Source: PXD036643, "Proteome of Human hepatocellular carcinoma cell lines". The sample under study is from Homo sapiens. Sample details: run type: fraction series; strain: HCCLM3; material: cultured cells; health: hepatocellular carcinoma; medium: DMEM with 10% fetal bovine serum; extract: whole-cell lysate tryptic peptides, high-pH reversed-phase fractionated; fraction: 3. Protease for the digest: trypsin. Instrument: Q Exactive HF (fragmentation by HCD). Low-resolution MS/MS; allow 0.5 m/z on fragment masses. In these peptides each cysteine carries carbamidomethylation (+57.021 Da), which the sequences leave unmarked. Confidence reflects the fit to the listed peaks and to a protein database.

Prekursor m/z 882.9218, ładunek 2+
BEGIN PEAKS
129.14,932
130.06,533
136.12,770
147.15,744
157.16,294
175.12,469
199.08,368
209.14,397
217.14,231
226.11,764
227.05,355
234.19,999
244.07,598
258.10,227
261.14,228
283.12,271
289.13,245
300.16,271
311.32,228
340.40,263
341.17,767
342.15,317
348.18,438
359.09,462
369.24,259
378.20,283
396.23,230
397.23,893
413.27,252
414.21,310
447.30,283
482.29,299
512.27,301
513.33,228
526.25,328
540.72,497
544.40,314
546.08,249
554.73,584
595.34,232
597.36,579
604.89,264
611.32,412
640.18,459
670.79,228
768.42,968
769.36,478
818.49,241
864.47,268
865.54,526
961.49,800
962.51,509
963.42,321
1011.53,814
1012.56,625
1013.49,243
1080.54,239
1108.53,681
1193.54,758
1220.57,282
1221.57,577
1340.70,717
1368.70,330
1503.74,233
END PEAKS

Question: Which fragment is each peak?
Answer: y1-H2O+ 129.14; imm(Y) 136.12; y1+ 147.15; y2-NH3+ 217.14; b2-H2O+ 226.11; y2+ 234.19; b2+ 244.07; y3+ 397.23; y4+ 544.40; b10++ 611.32; b8+ 961.49; b8+ isotope 962.51; a9+ 1080.54; b9+ 1108.53; b10+ 1221.57; b11+ 1368.70; y12-H2O+ or a12+ 1503.74

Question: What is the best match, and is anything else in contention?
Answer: DKETSRDEFIFYSK, probability 0.99

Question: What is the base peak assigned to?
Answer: At m/z 234.19: y2+, corresponding to the last 2 residues (SK), charge 1+.

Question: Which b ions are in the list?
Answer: b2, b8, b9, b10 and b11.

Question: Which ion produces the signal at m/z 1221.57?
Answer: m/z 1221.57 is labelled b10+, which refers to the first 10 residues (DKETSRDEFI), charge 1+.